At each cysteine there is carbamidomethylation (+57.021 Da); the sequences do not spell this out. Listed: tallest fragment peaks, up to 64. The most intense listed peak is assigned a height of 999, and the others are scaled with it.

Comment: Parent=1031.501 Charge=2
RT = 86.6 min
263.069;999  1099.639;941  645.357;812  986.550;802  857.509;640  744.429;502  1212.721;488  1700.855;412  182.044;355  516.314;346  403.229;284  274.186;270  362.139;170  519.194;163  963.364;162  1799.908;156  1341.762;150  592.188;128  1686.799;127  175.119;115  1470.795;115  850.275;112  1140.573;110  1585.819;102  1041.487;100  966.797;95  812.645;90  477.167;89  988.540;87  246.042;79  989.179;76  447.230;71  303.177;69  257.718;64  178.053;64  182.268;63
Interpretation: DM(+15.99)VDDEELLELVELEVR
Confidence in the match: 0.99
Mods: oxidation on M2 | Formula: C87H144N20O35S | Theoretical neutral mass: 2060.9824 Da | Share of listed intensity explained: 83% | Bond coverage: 15 of 16 | Protein match: Elongation factor Tu (tuf, P74227) | Protein positions: 139-155 | Species: Synechocystis sp. | Observed mass: 2060.987 Da
Peak assignments: b2 = 263.069 | y9 = 1099.639 | y5 = 645.357 | y8 = 986.550 | y7 = 857.509 | y6 = 744.429 | y10 = 1212.721 | y14 = 1700.855 | y4 = 516.314 | y3 = 403.229 | y2 = 274.186 | b3 = 362.139 | b8 = 963.364 | y15 = 1799.908 | y11 = 1341.762 | b5 = 592.188 | y1 = 175.119 | y12 = 1470.795 | b7 = 850.275 | y13 = 1585.819 | b4 = 477.167

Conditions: Sample source (organism): Synechocystis sp. PCC 6803 substr. GT-S. Sample conditions: treatment: BS3 chemical cross-linking. Cleavage enzyme: trypsin. Data were collected on Q Exactive HF.